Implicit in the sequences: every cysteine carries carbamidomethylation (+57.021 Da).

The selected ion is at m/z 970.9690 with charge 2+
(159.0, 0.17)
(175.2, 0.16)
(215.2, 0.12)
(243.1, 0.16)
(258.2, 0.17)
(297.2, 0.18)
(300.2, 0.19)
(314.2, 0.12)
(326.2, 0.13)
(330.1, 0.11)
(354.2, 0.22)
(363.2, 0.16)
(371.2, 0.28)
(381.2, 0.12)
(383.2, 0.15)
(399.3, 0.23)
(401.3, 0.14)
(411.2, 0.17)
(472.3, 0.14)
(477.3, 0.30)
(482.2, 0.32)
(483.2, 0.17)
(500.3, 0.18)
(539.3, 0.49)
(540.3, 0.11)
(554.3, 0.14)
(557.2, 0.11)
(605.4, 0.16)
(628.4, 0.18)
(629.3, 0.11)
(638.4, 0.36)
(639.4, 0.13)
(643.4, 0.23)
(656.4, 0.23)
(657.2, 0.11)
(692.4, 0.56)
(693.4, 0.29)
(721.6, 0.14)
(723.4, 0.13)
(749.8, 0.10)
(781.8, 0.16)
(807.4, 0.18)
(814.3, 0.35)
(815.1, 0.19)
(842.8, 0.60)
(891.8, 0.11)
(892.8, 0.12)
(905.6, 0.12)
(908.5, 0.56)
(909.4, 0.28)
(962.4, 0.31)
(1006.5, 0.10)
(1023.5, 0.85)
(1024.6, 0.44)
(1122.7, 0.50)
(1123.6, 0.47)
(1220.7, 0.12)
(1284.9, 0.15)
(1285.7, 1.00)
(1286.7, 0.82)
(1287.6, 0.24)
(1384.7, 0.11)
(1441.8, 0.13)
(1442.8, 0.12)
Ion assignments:
175.2  y1
363.2  y3
477.3  y4
605.4  y5
692.4  y6
807.4  y7
908.5  y8
1023.5  y9
1122.7  y10
1285.7  y11
643.4  y11(2+)
1384.7  y12
1441.8  y13
721.6  y13(2+)
814.3  y16(2+)
842.8  y17(2+)
159.0  b2
258.2  b3
500.3  b7
557.2  b8
656.4  b9
1006.5  y9-NH3
297.2  b4-H2O
354.2  b5-H2O
411.2  b6-H2O
539.3  b8-H2O
638.4  b9-H2O
401.3  a6
472.3  a7
628.4  a9
962.4  parent-H2O(2+)
540.3  b8-H2O iso1
639.4  b9-H2O iso1
657.2  b9 iso1
693.4  y6 iso1
909.4  y8 iso1
1024.6  y9 iso1
1286.7  y11 iso1
1442.8  y13 iso1
Proposed sequence: TGVGGGAGVYVDTDSKNSTR
Match confidence: very strong, 99%
Mods: none
Formula: C79H129N25O32
Explained intensity: 73%
Bonds covered: 15 of 19
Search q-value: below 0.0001
Source protein: PgPepO oligopeptidase Metallo peptidase MEROPS family M13 (MSMEI_0227, I7FCS2)
Residues the ladder does not order: T1-G2, G5-A7, S18-T19

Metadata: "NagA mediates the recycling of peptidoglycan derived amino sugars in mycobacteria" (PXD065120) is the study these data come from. Sample species: Mycolicibacterium smegmatis. The sample: material: whole cells; medium: Middlebrook 7H9; time: mid-exponential phase (OD600 0.8); genotype: wild type. Peptides were generated by digestion with trypsin. Spectrometer: Orbitrap Fusion. Fragments were measured at unit resolution, so match them within 0.5 m/z.